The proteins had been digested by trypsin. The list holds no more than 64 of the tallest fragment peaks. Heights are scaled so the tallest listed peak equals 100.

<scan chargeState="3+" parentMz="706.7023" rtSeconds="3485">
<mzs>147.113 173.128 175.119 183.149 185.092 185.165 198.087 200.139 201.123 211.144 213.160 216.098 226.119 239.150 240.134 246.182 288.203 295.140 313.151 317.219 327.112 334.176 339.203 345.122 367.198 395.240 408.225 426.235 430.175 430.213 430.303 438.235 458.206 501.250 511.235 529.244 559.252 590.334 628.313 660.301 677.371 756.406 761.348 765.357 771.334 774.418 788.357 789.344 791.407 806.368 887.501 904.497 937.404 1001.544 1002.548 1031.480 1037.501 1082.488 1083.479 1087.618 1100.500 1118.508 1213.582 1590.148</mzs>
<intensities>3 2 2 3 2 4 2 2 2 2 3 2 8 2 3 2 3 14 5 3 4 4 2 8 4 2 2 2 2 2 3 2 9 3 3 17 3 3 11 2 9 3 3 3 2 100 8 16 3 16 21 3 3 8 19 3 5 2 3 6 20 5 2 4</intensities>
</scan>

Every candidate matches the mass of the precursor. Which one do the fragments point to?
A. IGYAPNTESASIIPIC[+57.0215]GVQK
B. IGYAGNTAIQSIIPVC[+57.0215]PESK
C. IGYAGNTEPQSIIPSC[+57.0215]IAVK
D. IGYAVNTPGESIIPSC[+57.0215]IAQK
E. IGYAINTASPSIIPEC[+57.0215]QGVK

IGYAGNTEPQSIIPSC[+57.0215]IAVK, option C. b and y ion matches: 2 for A, 2 for B, 13 for C, 2 for D and 3 for E.

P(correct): 99%
Fragment assignments: 774.418 -> y7, 887.501 -> y8, 1100.500 -> b11-18, 529.244 -> internal PSC[+57.0215]IA, 789.344 -> b8-17, 806.368 -> b8, 295.140 -> internal PQS-18, 628.313 -> internal PSC[+57.0215]IAV, 458.206 -> internal IPSC[+57.0215], 677.371 -> y6, 788.357 -> b8-18, 345.122 -> internal PSC[+57.0215], 1087.618 -> y10, 1118.508 -> b11, 313.151 -> internal PQS, 327.112 -> internal PSC[+57.0215]-18, 334.176 -> b3, 317.219 -> y3, 590.334 -> y5, 183.149 -> internal IP-28, 147.113 -> y1, 756.406 -> y7-18, 1031.480 -> b10, 559.252 -> b6-17, 430.303 -> y4, 426.235 -> internal PQSI, 660.301 -> b7-17, 201.123 -> internal SI, 211.144 -> internal IP, 1213.582 -> b12-18, 246.182 -> y2, 173.128 -> internal SI-28, 216.098 -> internal NT, 198.087 -> internal NT-18, 185.092 -> internal PS
Further peaks fit a co-eluting peptide: QPIRDGDGDSQYIYHEIAPIQKPLC[+57.0215]TLEIR [z=5] - 175.119 -> y1, 226.119 -> b2, 288.203 -> y2, 339.203 -> b3, 791.407 -> y6, 904.497 -> y7, 1001.544 -> y8